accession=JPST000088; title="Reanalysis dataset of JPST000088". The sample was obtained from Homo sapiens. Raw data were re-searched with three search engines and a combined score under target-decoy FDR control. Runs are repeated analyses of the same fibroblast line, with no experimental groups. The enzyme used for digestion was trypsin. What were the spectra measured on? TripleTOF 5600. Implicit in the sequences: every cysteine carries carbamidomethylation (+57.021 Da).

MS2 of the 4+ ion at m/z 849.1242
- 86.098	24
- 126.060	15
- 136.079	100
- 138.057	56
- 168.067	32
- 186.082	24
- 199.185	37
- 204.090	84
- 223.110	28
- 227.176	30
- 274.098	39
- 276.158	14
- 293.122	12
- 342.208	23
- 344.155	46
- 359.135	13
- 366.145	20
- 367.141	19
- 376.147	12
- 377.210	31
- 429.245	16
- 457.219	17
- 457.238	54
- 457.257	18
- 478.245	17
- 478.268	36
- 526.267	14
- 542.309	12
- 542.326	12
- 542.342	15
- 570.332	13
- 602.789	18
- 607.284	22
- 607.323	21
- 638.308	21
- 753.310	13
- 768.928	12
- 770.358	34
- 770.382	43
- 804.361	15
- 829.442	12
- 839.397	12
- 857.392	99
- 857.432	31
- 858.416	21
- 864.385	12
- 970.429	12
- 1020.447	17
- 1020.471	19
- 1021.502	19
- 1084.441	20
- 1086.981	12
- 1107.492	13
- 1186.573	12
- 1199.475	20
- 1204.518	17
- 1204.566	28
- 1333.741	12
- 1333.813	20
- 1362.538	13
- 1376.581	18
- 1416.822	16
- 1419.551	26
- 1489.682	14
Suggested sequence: LLDDISNGYDDSEDGGHTLGDPSYSYETTEK
ID confidence: near certain
PTMs: none
Chemical formula: C143H209N35O61
Intensity explained: 26%
Cleavages seen: 15 of 30
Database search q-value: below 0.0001
Protein match: Microtubule-associated protein 1B (MAP1B, P46821)
Protein's organism: Homo sapiens
Stretches of unproven order: D4-D11, S12-G16, H17-T18, G20-D21, E30-K31
Marked peaks: 86.10 = L/I immonium; 227.18 = b2+; 276.16 = y2+; 342.21 = b3+; 377.21 = y3+; 478.25 = y4+; 607.28 = y5+; 770.36 = y6+; 857.39 = y7+; 864.39 = y15++; 970.43 = y18-NH3++; 1020.45 = y8+; 1086.98 = y20++; 1107.49 = y9+; 1204.52 = y10+; 1376.58 = y12+; 1489.68 = y13+